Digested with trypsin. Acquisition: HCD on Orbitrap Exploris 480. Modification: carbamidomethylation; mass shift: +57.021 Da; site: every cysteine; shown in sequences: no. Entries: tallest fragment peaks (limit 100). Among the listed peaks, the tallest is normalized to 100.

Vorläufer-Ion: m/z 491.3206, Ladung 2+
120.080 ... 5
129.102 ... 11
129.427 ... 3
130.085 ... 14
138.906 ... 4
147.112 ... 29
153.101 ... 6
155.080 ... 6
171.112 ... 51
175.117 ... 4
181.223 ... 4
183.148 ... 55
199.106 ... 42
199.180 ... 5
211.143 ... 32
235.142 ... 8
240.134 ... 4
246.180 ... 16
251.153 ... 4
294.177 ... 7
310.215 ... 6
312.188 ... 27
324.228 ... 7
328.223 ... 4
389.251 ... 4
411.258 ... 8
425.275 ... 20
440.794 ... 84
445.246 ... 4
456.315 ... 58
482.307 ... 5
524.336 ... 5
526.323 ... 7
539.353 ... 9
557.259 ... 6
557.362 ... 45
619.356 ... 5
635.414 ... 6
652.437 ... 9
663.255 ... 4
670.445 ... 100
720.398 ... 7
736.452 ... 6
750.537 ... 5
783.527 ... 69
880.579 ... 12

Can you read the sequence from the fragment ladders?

Since the precursor at m/z 491.3206 has charge 2+, its neutral mass is 980.627 Da.

Series: y; read from: C-terminus; start: water plus a proton (19.018):
y1 147.112: +128.094 = K
y2 246.180: +99.068 = V
y4 456.315: +210.135 = possibly L/I + P (order not shown)
y5 557.362: +101.047 = T
y6 670.445: +113.083 = L/I
y7 783.527: +113.082 = L/I
y8 880.579: +97.052 = P
What is left from the last y ion to MH+: 101.05 = T

b-ion series, N-terminus onward, starting at 1.007 (a proton):
b2 199.106: +198.099 = possibly P + T (order not shown)
b3 312.188: +113.082 = L/I
b4 425.275: +113.087 = L/I
b5 526.323: +101.048 = T
b7 736.452: +210.129 = possibly L/I + P (order not shown)
Step from the final b ion to the whole peptide (MH+ - H2O): 227.17 = possibly K + V (order not shown)

So far the sequence reads TPLLT[gap 210.129]VK, with masses in place of the unread parts. I and L are not distinguished.

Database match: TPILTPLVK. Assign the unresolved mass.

- PL: calculated 210.137, observed 210.129
Calculated mass 980.627 Da; observed 980.627 Da.

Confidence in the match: confident
Assignments: 147.112 [y1 +K] | 246.180 [y2 +V] | 456.315 [y4 +PL] | 557.362 [y5 +T] | 670.445 [y6 +L] | 783.527 [y7 +I] | 880.579 [y8 +P] | 440.794 [y8²⁺] | 199.106 [b2 +TP] | 312.188 [b3 +I] | 425.275 [b4 +L] | 526.323 [b5 +T] | 736.452 [b7 +PL] | 129.102 [y1-H2O] | 130.085 [y1-NH3] | 539.353 [y5-H2O] | 652.437 [y6-H2O] | 294.177 [b3-H2O] | 171.112 [a2] | 482.307 [parent-H2O²⁺] | 183.148 [int(PI-CO)] | 211.143 [int(PI)] | 324.228 [int(PIL)] | 328.223 [int(ILT)] | 411.258 [int(TPLV)]